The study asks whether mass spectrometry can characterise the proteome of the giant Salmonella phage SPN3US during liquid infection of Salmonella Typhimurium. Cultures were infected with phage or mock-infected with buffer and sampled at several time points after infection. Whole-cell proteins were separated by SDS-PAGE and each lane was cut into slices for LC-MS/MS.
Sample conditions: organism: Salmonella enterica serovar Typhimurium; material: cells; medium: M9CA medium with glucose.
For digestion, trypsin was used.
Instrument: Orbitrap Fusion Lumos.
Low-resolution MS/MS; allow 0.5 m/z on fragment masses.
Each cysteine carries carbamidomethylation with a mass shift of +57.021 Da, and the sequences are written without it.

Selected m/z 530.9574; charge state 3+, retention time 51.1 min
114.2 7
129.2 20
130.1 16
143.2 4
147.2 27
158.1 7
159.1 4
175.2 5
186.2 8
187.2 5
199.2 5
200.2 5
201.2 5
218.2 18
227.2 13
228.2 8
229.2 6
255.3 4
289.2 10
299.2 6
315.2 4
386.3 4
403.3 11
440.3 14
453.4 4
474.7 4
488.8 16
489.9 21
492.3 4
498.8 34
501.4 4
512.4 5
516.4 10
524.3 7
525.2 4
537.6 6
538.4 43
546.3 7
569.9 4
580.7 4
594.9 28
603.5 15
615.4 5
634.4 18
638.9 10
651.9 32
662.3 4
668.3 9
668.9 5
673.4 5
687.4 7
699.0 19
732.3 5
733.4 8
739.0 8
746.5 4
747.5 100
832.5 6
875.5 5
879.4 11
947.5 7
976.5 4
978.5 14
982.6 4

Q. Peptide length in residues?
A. 16 amino acid residues.

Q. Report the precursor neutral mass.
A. From (m/z − 1.00728) × 3 we get 1589.850 Da.

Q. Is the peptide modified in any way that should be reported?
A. No, nothing to report.

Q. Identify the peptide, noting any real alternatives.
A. PPEERPAAGAVINAAK
P(correct): 0.99

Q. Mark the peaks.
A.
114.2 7 ?
129.2 20 y1-H2O
130.1 16 ?
143.2 4 ?
147.2 27 y1
158.1 7 ?
159.1 4 ?
175.2 5 ?
186.2 8 ?
187.2 5 ?
199.2 5 ?
200.2 5 y2-H2O
201.2 5 ?
218.2 18 y2
227.2 13 b4²⁺
228.2 8 ?
229.2 6 ?
255.3 4 ?
289.2 10 y3
299.2 6 ?
315.2 4 ?
386.3 4 y4-NH3
403.3 11 y4
440.3 14 ?
453.4 4 ?
474.7 4 ?
488.8 16 b10²⁺
489.9 21 ?
492.3 4 ?
498.8 34 y15³⁺
501.4 4 ?
512.4 5 ?
516.4 10 y5
524.3 7 ?
525.2 4 ?
537.6 6 ?
538.4 43 b11²⁺
546.3 7 ?
569.9 4 y12²⁺
580.7 4 ?
594.9 28 b12²⁺
603.5 15 ?
615.4 5 y6
634.4 18 y13²⁺
638.9 10 ?
651.9 32 b13²⁺
662.3 4 ?
668.3 9 ?
668.9 5 ?
673.4 5 ?
687.4 7 b14²⁺
699.0 19 y14²⁺
732.3 5 ?
733.4 8 ?
739.0 8 ?
746.5 4 ?
747.5 100 y15²⁺
832.5 6 ?
875.5 5 ?
879.4 11 ?
947.5 7 ?
976.5 4 b10
978.5 14 ?
982.6 4 y11

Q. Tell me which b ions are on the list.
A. b4, b10, b11, b12, b13 and b14.

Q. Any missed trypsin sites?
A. No.